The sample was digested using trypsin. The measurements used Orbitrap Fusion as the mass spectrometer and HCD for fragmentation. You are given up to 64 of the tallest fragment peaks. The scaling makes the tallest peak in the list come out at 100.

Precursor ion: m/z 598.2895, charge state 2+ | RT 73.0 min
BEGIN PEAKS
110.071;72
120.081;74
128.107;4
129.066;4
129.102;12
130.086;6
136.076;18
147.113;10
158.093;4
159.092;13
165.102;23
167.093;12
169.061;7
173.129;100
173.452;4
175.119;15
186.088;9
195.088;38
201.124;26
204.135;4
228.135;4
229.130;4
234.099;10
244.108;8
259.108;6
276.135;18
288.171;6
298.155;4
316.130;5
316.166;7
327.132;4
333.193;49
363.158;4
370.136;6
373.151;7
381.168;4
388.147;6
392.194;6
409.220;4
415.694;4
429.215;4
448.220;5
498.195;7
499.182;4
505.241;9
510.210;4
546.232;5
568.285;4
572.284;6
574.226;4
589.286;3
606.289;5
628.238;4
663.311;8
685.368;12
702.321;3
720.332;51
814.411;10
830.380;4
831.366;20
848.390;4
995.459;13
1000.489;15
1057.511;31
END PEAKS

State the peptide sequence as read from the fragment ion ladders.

Precursor neutral mass is 1194.564 Da (m/z 598.2895, charge state 2+).

From the C-terminus, the y series, with water plus one proton (19.018) as its origin:
y1 147.113: +128.095 = K
y2 333.193: +186.080 = W
y3 448.220: +115.027 = D
y4 505.241: +57.021 = G
y5 606.289: +101.048 = T
y6 663.311: +57.022 = G
y7 720.332: +57.021 = G
y8 848.390: +128.058 = Q
y9 995.459: +147.069 = F
Taking the last y ion from MH+ leaves 200.11 = possibly L/I + S, or T + V (order not shown)

Sequence with mass gaps: <200.11>FQGGTGDWK.

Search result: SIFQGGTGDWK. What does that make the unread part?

200.11 Da is SI, whose residues add up to 200.116.
Total: 1194.567 Da calculated, 1194.564 Da from the precursor.

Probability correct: 99%
Peak identities: 120.081 [immonium F] | 129.102 [y1-H2O] | 130.086 [y1-NH3] | 147.113 [y1] | 158.093 [internal-QG-CO] | 159.092 [immonium W] | 173.129 [a2] | 186.088 [internal-QG] | 201.124 [b2] | 276.135 [internal-FQ] | 316.166 [y2-NH3] | 333.193 [y2] | 415.694 [y8-H2O++] | 448.220 [y3] | 505.241 [y4] | 572.284 [b6-H2O] | 589.286 [precursor-H2O++] | 606.289 [y5] | 663.311 [y6] | 702.321 [y7-H2O] | 720.332 [y7] | 830.380 [y8-H2O] | 831.366 [y8-NH3] | 848.390 [y8] | 995.459 [y9]
Probable second peptide in the scan: HGWELYYAR/2 at m/z 597.79, with 175.119 [y1] | 195.088 [b2] | 381.168 [b3] | 409.220 [y3] | 510.210 [b4] | 685.368 [y5] | 814.411 [y6] | 1000.489 [y7] | 1057.511 [y8]